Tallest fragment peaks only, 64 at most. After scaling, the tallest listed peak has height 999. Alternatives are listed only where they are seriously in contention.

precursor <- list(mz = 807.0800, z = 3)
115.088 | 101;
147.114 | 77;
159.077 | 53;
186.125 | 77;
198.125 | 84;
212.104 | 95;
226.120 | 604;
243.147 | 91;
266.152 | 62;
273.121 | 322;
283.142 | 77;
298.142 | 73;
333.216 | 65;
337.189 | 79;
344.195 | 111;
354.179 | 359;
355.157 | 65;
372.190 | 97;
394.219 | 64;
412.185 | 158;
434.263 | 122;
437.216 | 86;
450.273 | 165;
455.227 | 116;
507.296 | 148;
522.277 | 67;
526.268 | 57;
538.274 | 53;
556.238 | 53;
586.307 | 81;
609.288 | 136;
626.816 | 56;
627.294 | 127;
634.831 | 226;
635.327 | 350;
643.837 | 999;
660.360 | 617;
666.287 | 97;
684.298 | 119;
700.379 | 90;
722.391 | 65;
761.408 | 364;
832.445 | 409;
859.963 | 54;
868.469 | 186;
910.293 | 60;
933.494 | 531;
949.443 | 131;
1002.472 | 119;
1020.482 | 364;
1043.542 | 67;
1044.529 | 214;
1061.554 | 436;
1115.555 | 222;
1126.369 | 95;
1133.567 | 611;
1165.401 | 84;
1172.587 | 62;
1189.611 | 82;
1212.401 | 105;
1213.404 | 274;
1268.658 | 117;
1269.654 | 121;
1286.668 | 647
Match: GGPAEGSAGPPAALPQQTATPETSVK
Probability correct: 99%
Calculated mass: 2418.2027 Da
Precursor error: +6.4 ppm
Source protein: Myosin light chain kinase 2, skeletal/cardiac muscle (MYLK2, Q9H1R3)
Position in protein: 84-109
Order taken from the database: G1-P3, G6-S7, A8-G9, P10-A12, P21-E22, S24-V25
Fragment ions:
115.088 | 101 (unknown);
147.114 | 77 (y1);
159.077 | 53 (int SA);
186.125 | 77 (unknown);
198.125 | 84 (int PQ-CO);
212.104 | 95 (b3);
226.120 | 604 (int PQ);
243.147 | 91 (unknown);
266.152 | 62 (int PPA);
273.121 | 322 (int GSAG);
283.142 | 77 (b4);
298.142 | 73 (int PAE);
333.216 | 65 (y3);
337.189 | 79 (int PPAA);
344.195 | 111 (unknown);
354.179 | 359 (int PQQ);
355.157 | 65 (unknown);
372.190 | 97 (unknown);
394.219 | 64 (unknown);
412.185 | 158 (b5);
434.263 | 122 (y4);
437.216 | 86 (unknown);
450.273 | 165 (int PPAAL);
455.227 | 116 (int PQQT);
507.296 | 148 (unknown);
522.277 | 67 (y10-H2O++);
526.268 | 57 (int PQQTA);
538.274 | 53 (unknown);
556.238 | 53 (b7);
586.307 | 81 (y11-H2O++);
609.288 | 136 (unknown);
626.816 | 56 (unknown);
627.294 | 127 (unknown);
634.831 | 226 (y12-H2O++);
635.327 | 350 (y12-NH3++);
643.837 | 999 (y12++);
660.360 | 617 (y6);
666.287 | 97 (b9-H2O);
684.298 | 119 (b9);
700.379 | 90 (y13++);
722.391 | 65 (unknown);
761.408 | 364 (y7);
832.445 | 409 (y8);
859.963 | 54 (y17-NH3++);
868.469 | 186 (y17++);
910.293 | 60 (unknown);
933.494 | 531 (y9);
949.443 | 131 (b12);
1002.472 | 119 (b13-H2O);
1020.482 | 364 (b13);
1043.542 | 67 (y10-H2O);
1044.529 | 214 (y10-NH3);
1061.554 | 436 (y10);
1115.555 | 222 (b14-H2O);
1126.369 | 95 (unknown);
1133.567 | 611 (b14);
1165.401 | 84 (unknown);
1172.587 | 62 (y11-NH3);
1189.611 | 82 (y11);
1212.401 | 105 (unknown);
1213.404 | 274 (unknown);
1268.658 | 117 (y12-H2O);
1269.654 | 121 (y12-H2O isotope);
1286.668 | 647 (y12)

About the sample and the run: The sample originates from Homo sapiens. The experiment used HCD for fragmentation.